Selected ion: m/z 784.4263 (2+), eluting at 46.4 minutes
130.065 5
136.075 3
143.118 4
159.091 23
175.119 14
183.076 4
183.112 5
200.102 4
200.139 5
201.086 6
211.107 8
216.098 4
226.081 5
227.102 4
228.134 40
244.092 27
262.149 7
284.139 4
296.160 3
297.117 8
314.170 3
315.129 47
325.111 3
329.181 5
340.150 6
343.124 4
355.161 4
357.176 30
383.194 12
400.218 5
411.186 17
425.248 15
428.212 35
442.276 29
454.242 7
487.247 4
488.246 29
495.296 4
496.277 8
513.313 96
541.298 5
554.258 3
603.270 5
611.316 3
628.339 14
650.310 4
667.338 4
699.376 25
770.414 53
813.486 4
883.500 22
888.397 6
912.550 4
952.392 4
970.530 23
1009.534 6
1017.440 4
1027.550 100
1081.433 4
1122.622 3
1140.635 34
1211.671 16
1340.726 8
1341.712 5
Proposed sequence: INEALGSLAADAPGLR [0.99]
PTMs: none
Matched intensity: 80%
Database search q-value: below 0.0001
Residues the ladder does not order: I1-N2, P13-L15
Labelled peaks:
175.119 y1
183.076 int(EA-H2O)
200.139 a2
201.086 int(EA)
211.107 b2-NH3
216.098 int(NE-CO)
226.081 int(NE-H2O)
228.134 b2
244.092 int(NE)
296.160 int(EAL-H2O)
297.117 int(NEA-H2O)
314.170 int(EAL)
315.129 int(NEA)
329.181 a3
340.150 b3-NH3
355.161 int(ADAP)
357.176 b3
400.218 a4
411.186 b4-NH3
425.248 y4-NH3
428.212 b4
442.276 y4
513.313 y5
541.298 b5
611.316 y6-NH3
628.339 y6
667.338 b7-H2O
699.376 y7
770.414 y8
883.500 y9
970.530 y10
1009.534 y11-H2O
1027.550 y11
1122.622 y12-H2O
1140.635 y12
1211.671 y13

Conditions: The enzyme used for digestion was trypsin. Instrument: Q Exactive, HCD.